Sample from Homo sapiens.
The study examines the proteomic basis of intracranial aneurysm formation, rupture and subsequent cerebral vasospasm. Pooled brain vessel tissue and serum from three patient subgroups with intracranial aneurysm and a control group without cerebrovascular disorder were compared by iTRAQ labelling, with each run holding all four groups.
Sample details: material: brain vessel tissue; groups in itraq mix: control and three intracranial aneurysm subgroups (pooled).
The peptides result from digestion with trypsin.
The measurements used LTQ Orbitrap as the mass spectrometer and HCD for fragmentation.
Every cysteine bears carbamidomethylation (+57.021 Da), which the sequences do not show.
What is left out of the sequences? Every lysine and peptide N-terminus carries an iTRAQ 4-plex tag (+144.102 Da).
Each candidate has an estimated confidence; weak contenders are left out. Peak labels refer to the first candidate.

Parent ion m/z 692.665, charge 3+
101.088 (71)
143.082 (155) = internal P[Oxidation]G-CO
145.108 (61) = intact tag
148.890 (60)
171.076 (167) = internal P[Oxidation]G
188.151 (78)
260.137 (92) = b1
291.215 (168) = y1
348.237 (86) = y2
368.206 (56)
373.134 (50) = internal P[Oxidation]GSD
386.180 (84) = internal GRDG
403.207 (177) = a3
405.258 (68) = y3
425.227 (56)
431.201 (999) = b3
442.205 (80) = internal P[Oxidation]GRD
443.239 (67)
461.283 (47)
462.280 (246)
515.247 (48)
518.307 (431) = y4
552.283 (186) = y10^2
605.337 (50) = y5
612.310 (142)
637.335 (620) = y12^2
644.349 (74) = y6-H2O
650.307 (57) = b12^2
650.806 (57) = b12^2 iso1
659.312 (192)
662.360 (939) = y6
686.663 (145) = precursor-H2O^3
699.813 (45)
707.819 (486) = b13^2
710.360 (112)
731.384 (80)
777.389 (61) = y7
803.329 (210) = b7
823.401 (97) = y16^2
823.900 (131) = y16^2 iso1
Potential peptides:
* DGNP[Oxidation]GSDGLP[Oxidation]GRDGSP[Oxidation]GGK 70%
Observed mass: 2074.973 Da